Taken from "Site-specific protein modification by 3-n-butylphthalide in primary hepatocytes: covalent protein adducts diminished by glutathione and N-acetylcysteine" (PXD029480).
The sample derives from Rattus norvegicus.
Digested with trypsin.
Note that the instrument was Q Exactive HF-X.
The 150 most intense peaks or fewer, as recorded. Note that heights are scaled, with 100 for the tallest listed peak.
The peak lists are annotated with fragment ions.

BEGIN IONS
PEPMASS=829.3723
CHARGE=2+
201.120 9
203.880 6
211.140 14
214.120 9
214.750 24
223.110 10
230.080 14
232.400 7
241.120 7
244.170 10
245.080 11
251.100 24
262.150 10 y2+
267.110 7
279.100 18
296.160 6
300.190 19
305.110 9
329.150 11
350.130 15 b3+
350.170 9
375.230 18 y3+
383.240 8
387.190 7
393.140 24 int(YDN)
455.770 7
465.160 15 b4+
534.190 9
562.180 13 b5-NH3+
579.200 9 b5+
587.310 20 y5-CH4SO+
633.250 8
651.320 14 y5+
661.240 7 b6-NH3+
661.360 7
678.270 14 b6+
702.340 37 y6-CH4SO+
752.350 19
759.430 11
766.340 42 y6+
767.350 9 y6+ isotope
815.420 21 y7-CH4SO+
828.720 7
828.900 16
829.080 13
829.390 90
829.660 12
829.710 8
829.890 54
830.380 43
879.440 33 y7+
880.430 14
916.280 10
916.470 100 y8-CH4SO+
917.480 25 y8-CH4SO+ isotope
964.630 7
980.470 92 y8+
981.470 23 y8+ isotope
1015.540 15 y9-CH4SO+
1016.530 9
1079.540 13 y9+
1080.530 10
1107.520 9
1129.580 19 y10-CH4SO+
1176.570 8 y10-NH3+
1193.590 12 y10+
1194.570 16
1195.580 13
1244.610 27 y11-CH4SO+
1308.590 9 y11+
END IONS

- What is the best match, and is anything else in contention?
  DAYDNVTIDM[+15.9949]ELSR
How sure: 99%
Other candidates: nothing close

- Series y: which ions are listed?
  y2, y3, y5, y6, y7, y8, y9, y10 and y11.

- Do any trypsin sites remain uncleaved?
  None were missed.

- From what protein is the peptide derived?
  Proline dehydrogenase (Prodh, F1MAR6), residues 444 to 457.

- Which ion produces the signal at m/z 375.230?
  m/z 375.230 is labelled y3+, which refers to the last 3 residues (LSR), charge 1+.